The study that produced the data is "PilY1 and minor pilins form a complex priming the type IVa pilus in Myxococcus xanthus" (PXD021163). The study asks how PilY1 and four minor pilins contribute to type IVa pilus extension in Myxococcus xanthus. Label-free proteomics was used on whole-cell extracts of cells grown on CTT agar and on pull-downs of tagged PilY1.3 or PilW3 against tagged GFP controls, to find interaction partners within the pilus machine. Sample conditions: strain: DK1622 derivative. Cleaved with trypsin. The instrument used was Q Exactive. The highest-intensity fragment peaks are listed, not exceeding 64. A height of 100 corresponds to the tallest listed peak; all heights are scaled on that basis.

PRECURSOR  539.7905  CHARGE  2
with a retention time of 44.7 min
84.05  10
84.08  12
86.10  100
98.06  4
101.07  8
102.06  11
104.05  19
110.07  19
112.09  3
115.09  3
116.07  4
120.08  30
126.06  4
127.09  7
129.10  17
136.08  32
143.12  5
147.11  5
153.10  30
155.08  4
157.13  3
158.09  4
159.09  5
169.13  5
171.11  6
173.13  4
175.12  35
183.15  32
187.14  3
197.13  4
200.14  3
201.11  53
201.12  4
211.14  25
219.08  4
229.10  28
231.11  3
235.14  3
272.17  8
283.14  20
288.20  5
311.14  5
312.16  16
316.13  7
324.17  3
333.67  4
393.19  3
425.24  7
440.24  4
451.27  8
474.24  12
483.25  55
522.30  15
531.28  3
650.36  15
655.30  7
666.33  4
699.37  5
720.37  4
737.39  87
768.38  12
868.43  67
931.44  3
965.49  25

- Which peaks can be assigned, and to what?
  175.12: y1 +R, 288.20: y2 +L, 451.27: y3 +Y, 522.30: y4 +A, 650.36: y5 +Q, 737.39: y6 +S, 868.43: y7 +M, 965.49: y8 +P, 483.25: y8^2, 211.14: b2 +LP, 158.09: y1-NH3, 720.37: y6-NH3, 474.24: y8-H2O^2, 324.17: b3-H2O, 183.15: a2, 531.28: precursor-NH3^2, 201.11: int(PM-CO), 219.08: int(MS), 229.10: int(PM), 316.13: int(PMS), 84.05: imm Q-NH3, 86.10: imm L/I, 101.07: imm Q, 104.05: imm M, 112.09: imm R-NH3, 136.08: imm Y

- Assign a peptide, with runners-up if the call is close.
  LPMSQAYLR
Certainty: firm

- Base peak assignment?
  At m/z 86.10 the ion is imm L/I, which denotes the immonium ion of leucine or isoleucine.

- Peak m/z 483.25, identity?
  m/z 483.25, ion y8^2, the last 8 residues (PMSQAYLR), charge 2+.

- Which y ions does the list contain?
  y1, y2, y3, y4, y5, y6, y7 and y8.